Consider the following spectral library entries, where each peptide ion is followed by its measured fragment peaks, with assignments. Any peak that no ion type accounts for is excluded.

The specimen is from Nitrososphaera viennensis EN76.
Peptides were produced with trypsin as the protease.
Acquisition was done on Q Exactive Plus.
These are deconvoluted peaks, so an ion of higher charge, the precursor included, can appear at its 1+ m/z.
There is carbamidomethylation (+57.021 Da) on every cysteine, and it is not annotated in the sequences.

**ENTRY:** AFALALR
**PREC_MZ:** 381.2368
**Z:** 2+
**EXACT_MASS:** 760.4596
mz[86.097] = 12 "imm(L/I)"
mz[120.081] = 97 "imm(F)"
mz[157.134] = 2 "AL-CO internal"
mz[158.092] = 2 "y1-NH3"
mz[175.119] = 17 "y1"
mz[185.129] = 5 "AL internal"
mz[191.118] = 100 "a2"
mz[219.113] = 37 "b2"
mz[256.165] = 3 "ALA internal"
mz[271.177] = 6 "y2-NH3"
mz[288.202] = 3 "y2"
mz[290.150] = 7 "b3"
mz[359.240] = 19 "y3"
mz[472.325] = 28 "y4"
mz[543.361] = 75 "y5"
END
Reliability: 99%

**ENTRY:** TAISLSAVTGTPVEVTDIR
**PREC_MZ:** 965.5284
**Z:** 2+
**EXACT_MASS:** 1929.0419
mz[173.092] = 12 "b2"
mz[175.120] = 8 "y1"
mz[201.123] = 7 "IS internal"
mz[286.176] = 6 "b3"
mz[288.203] = 54 "y2"
mz[355.197] = 31 "b4-H2O"
mz[359.192] = 4 "SLSA internal"
mz[373.208] = 14 "b4"
mz[468.280] = 6 "b5-H2O"
mz[504.278] = 8 "y4"
mz[603.345] = 5 "y5"
mz[626.350] = 9 "b7-H2O"
mz[644.357] = 4 "b7"
mz[725.419] = 4 "b8-H2O"
mz[928.510] = 56 "y8"
mz[1029.558] = 17 "y9"
mz[1086.579] = 68 "y10"
mz[1169.619] = 7 "y11-H2O"
mz[1187.626] = 100 "y11"
mz[1286.697] = 48 "y12"
mz[1357.737] = 26 "y13"
mz[1444.762] = 46 "y14"
mz[1644.885] = 4 "y16"
END
Reliability: 99%

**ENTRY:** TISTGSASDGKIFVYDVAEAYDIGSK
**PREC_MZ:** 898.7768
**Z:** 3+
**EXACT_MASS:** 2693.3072
mz[186.124] = 4 "GK internal"
mz[187.144] = 100 "a2"
mz[189.087] = 1 "ST internal"
mz[201.123] = 2 "IS internal"
mz[215.139] = 28 "b2"
mz[234.144] = 2 "y2"
mz[291.166] = 14 "y3"
mz[302.171] = 3 "b3"
mz[378.166] = 3 "VYD internal"
mz[385.208] = 3 "b4-H2O"
mz[404.251] = 20 "y4"
mz[501.263] = 2 "y5-H2O"
mz[519.278] = 12 "y5"
mz[682.341] = 13 "y6"
mz[753.376] = 16 "y7"
mz[882.418] = 22 "y8"
mz[953.457] = 37 "y9"
mz[1167.550] = 17 "y11"
mz[1330.617] = 11 "y12"
mz[1429.686] = 8 "y13"
mz[1576.752] = 10 "y14"
mz[2480.169] = 19 "y24"
END
Reliability: 99%

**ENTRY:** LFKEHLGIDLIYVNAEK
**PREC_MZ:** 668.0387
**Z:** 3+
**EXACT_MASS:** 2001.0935
mz[147.113] = 8 "y1"
mz[186.087] = 5 "NA internal"
mz[201.124] = 8 "ID-CO internal"
mz[229.118] = 6 "ID internal"
mz[233.165] = 51 "a2"
mz[258.145] = 7 "y2-H2O"
mz[261.159] = 9 "b2"
mz[276.155] = 3 "y2"
mz[277.156] = 4 "IY internal"
mz[347.192] = 14 "y3"
mz[377.184] = 6 "YVN internal"
mz[399.224] = 5 "LGID internal"
mz[461.236] = 34 "y4"
mz[508.288] = 5 "KEHL internal"
mz[560.306] = 39 "y5"
mz[655.359] = 11 "b5"
mz[723.367] = 100 "y6"
mz[740.449] = 4 "a6"
mz[768.440] = 7 "b6"
mz[825.462] = 10 "b7"
mz[836.452] = 40 "y7"
mz[949.540] = 5 "y8"
mz[1053.572] = 65 "b9"
mz[1064.562] = 22 "y9"
mz[1166.653] = 34 "b10"
mz[1234.671] = 9 "y11"
mz[1279.742] = 4 "b11"
END
Reliability: 99%